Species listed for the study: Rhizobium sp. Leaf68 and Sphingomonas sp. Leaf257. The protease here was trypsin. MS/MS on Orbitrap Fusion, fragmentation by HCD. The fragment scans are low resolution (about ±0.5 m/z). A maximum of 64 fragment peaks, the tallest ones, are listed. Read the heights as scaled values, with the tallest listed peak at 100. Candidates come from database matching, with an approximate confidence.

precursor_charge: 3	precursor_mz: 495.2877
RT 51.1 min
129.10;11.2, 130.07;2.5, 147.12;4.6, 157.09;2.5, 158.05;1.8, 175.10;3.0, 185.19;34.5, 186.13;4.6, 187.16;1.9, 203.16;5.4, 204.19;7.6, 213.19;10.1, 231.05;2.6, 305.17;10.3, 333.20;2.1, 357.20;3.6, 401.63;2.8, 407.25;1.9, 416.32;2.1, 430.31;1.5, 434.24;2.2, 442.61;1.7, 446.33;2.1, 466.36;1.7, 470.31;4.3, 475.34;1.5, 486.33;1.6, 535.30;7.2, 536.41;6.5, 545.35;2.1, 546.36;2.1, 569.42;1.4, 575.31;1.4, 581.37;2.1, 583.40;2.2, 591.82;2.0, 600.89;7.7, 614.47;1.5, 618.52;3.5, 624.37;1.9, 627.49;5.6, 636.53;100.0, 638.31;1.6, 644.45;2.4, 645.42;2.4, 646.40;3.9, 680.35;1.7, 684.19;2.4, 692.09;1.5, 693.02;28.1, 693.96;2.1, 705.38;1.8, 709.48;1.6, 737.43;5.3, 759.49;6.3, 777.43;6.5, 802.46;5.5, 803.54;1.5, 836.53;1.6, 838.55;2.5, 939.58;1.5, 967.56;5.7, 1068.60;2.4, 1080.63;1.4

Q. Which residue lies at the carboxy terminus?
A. Lysine (K).

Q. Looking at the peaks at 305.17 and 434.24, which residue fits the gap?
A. Between the peaks lies a gap of 129.07, matching glutamate (E), for which the residue mass is 129.04.

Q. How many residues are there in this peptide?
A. 14 amino acid residues.

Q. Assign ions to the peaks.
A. 636.53 = y12++; 185.19 = a2+; 693.02 = y13++; 129.10 = y1-H2O+; 305.17 = y3+; 213.19 = b2+; 600.89 = y11++; 204.19 = y2+; 535.30 = y5+; 802.46 = y8+; 147.12 = y1+; 434.24 = y4+; 416.32 = y4-H2O+; 581.37 = b11-H2O++; 705.38 = y7+; 836.53 = b8+; 803.54 = y8+ iso1

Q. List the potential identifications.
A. VLAERLPGITETGK
Conf.: near certain, 99%
Alternatives: none close

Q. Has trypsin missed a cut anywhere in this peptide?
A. Yes, 1; the enzyme did not cut after R5.

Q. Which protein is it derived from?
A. Succinate dehydrogenase flavoprotein subunit (sdhA, A0ABU5LS17, Sphingomonas sanguinis), residues 327 to 340; the same sequence is also encoded elsewhere (other genes: 4).

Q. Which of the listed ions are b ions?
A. b2 and b8.

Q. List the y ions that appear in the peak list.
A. y1, y2, y3, y4, y5, y7, y8, y11, y12 and y13.